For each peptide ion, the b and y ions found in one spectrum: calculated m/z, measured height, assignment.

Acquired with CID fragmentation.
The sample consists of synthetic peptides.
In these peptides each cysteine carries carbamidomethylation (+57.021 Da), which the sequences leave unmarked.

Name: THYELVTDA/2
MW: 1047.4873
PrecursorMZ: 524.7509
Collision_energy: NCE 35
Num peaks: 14
205.082 17 y2
306.130 46 y3
372.190 9 b6^2
402.177 1 b3
405.198 10 y4
422.714 8 b7^2
480.227 58 b8^2
518.282 2 y5
531.220 2 b4
644.304 15 b5
647.325 1 y6
743.372 100 b6
844.420 36 b7
959.447 5 b8

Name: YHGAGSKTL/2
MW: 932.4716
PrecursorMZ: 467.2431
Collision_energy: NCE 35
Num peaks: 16
215.098 12 b4^2
233.150 15 y2
243.608 2 b5^2
301.130 100 b2
351.172 3 b7^2
358.151 8 b3
361.245 3 y3
385.711 22 y8^2
401.696 32 b8^2
429.188 6 b4
486.210 2 b5
505.298 6 y5
573.242 5 b6
576.335 5 y6
633.357 97 y7
701.337 37 b7

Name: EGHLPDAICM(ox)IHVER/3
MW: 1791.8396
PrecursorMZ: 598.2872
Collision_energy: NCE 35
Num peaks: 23
304.162 2 y2
324.130 7 b3
325.151 1 b6^2
403.230 4 y3
437.214 10 b4
480.723 6 y7^2
497.227 2 b9^2
534.267 2 b5
537.265 3 y8^2
540.289 8 y4
570.744 31 b10^2
572.784 8 y9^2
649.294 1 b6
653.373 3 y5
678.824 100 y11^2
695.816 2 b12^2
720.331 1 b7
735.366 16 y12^2
745.350 1 b13^2
800.408 4 y6
809.871 2 b14^2
833.415 2 b8
960.439 4 y7

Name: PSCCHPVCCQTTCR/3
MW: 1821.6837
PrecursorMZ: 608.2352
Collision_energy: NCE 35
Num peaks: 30
185.092 3 b2
321.610 4 b5^2
335.150 2 y2
345.123 1 b3
370.136 4 b6^2
413.171 2 y6^2
419.670 16 b7^2
436.197 10 y3
493.186 16 y7^2
499.686 11 b8^2
505.153 5 b4
537.245 22 y4
542.720 2 y8^2
579.701 7 b9^2
591.247 100 y9^2
642.212 52 b5
643.730 22 b10^2
659.776 5 y10^2
665.304 18 y5
694.254 4 b11^2
739.791 12 y11^2
744.778 1 b12^2
819.807 56 y12^2
825.334 20 y6
838.333 9 b7
863.323 94 y13^2
985.365 33 y7
998.364 2 b8
1084.433 2 y8
1181.486 9 y9

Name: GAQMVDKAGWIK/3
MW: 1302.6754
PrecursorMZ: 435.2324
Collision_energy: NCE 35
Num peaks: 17
129.066 4 b2
257.124 4 b3
287.671 1 y5^2
351.719 4 y6^2
365.681 2 b7^2
388.165 3 b4
401.200 5 b8^2
409.232 5 y7^2
429.711 6 b9^2
458.766 13 y8^2
487.233 2 b5
503.298 8 y4
524.286 28 y9^2
574.335 3 y5
579.292 24 b11^2
588.316 100 y10^2
602.260 1 b6

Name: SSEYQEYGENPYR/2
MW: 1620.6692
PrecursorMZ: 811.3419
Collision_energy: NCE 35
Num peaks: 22
304.114 4 b3
338.182 3 y2
435.235 56 y3
449.706 4 y7^2
467.177 8 b4
549.278 59 y4
578.257 7 y9^2
595.236 11 b5
659.789 17 y10^2
678.321 18 y5
724.278 37 b6
735.342 100 y6
887.342 32 b7
898.405 82 y7
944.363 7 b8
1027.448 60 y8
1073.406 30 b9
1155.506 36 y9
1187.449 34 b10
1284.501 2 b11
1318.570 15 y10
1447.565 9 b12

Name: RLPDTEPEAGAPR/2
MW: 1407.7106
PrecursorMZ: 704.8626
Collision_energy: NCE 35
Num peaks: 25
270.192 4 b2
272.172 3 y2
343.209 2 y3
400.230 2 y4
471.267 38 y5
482.272 76 b4
533.762 2 b10^2
569.280 1 b11^2
570.270 1 y11^2
583.320 3 b5
600.310 1 y6
626.812 2 y12^2
697.363 42 y7
712.362 16 b6
809.415 1 b7
826.405 2 y8
927.453 100 y9
938.458 32 b8
1009.495 3 b9
1042.480 2 y10
1066.516 4 b10
1137.553 17 b11
1139.533 19 y11
1234.606 2 b12
1252.617 11 y12

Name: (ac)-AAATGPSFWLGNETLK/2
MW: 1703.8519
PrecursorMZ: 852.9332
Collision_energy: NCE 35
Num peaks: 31
256.129 5 b3
260.197 5 y2
357.177 17 b4
361.245 14 y3
414.198 7 b5
490.287 16 y4
511.251 3 b6
598.283 9 b7
604.330 25 y5
646.338 19 y11^2
661.352 100 y6
674.848 23 y12^2
725.372 83 y13^2
745.352 11 b8
760.891 47 y14^2
774.436 74 y7
796.409 69 y15^2
931.431 42 b9
960.515 81 y8
1044.515 39 b10
1101.536 11 b11
1107.583 22 y9
1194.615 2 y10
1215.579 6 b12
1291.668 77 y11
1344.622 11 b13
1348.690 43 y12
1445.670 10 b14
1449.737 13 y13
1520.774 1 y14
1558.754 8 b15

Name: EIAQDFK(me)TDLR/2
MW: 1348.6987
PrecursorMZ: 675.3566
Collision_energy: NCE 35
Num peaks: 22
288.203 75 y2
397.232 4 y6^2
403.230 1 y3
423.721 1 b7^2
442.230 1 b4
504.278 4 y4
518.775 3 y8^2
531.759 2 b9^2
554.293 12 y9^2
557.257 2 b5
588.301 1 b10^2
610.835 11 y10^2
646.388 6 y5
704.325 1 b6
793.457 15 y6
846.436 2 b7
908.484 5 y7
947.483 3 b8
1036.542 1 y8
1062.510 100 b9
1107.579 3 y9
1175.594 2 b10

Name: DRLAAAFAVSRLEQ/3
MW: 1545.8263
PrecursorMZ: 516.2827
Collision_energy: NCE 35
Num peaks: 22
147.076 3 y1
276.119 9 y2
366.206 16 y6^2
373.203 13 b7^2
389.203 7 y3
401.725 12 y7^2
408.722 49 b8^2
458.256 40 b9^2
475.259 6 y8^2
501.772 10 b10^2
527.294 1 b5
545.304 16 y4
546.296 4 y10^2
579.823 40 b11^2
598.331 9 b6
632.336 51 y5
636.365 81 b12^2
700.886 100 b13^2
731.405 25 y6
745.399 16 b7
802.442 6 y7
816.436 25 b8

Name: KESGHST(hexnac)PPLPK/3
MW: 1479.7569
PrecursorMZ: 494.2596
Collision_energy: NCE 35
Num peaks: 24
147.113 1 y1
227.655 3 y4^2
244.166 29 y2
258.145 3 b2
270.132 17 b5^2
276.181 9 y5^2
313.648 11 b6^2
345.177 2 b3
402.198 7 b4
428.245 5 y6^2
454.302 6 y4
465.712 24 b7^2
471.761 20 y7^2
539.257 31 b5
540.290 9 y8^2
551.355 41 y5
568.801 3 y9^2
612.317 15 y10^2
619.307 14 b10^2
626.289 2 b6
667.833 30 b11^2
676.838 100 y11^2
855.482 3 y6
942.514 4 y7

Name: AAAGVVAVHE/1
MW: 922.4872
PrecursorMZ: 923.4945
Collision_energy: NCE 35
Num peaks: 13
285.119 11 y2
370.208 9 b5
384.188 14 y3
455.225 17 y4
469.277 21 b6
540.314 65 b7
554.293 14 y5
639.382 58 b8
653.362 3 y6
710.383 12 y7
776.441 100 b9
781.420 14 y8
852.457 1 y9

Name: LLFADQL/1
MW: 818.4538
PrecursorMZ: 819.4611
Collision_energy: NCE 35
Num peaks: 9
260.160 3 y2
374.244 9 b3
375.187 6 y3
445.281 14 b4
446.225 11 y4
560.308 49 b5
593.293 61 y5
688.366 100 b6
706.377 10 y6